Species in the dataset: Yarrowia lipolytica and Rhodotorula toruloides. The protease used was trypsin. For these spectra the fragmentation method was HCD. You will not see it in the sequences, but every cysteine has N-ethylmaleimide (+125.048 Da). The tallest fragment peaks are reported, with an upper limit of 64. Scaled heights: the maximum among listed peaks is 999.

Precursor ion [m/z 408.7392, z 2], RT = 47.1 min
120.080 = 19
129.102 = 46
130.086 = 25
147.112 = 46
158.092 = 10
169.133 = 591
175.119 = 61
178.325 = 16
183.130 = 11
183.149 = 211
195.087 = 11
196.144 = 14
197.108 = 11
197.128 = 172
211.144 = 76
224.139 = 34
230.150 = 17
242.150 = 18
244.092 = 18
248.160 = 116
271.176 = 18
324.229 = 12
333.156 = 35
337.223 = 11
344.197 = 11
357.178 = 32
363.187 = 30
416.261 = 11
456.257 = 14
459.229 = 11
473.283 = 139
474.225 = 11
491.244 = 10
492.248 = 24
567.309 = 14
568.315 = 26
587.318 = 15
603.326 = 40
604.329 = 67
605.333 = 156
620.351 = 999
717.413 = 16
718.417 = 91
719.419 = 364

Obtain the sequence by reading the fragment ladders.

The 2+ precursor ion, m/z 408.7392, has neutral mass 815.464 Da.

The y series is read from the C-terminus and starts from water plus a proton (19.018):
y1 175.119: +156.101 = R
y3 416.261: +241.142 = possibly L/I + Q
y4 473.283: +57.022 = G
y5 620.351: +147.068 = F
y6 719.419: +99.068 = V
From the final y ion to the whole peptide (MH+): 97.05 = P

Start at 1.007 (a proton) and follow the b series from the N-terminus:
b2 197.128: +196.121 = possibly P + V
b3 344.197: +147.069 = F

Together the steps give PVFG[241.142 Da]R, with each open stretch written as its mass.

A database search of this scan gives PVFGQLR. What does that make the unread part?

241.142 = QL (calculated 241.143)
Total: 815.465 Da calculated, 815.464 Da from the precursor.

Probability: 0.99
Annotation:
175.119 → y1 +R
416.261 → y3 +QL
473.283 → y4 +G
620.351 → y5 +F
719.419 → y6 +V
197.128 → b2 +PV
344.197 → b3 +F
158.092 → y1-NH3
271.176 → y2-NH3
456.257 → y4-NH3
603.326 → y5-NH3
169.133 → a2
242.150 → QL internal
333.156 → FGQ internal
120.080 → imm(F)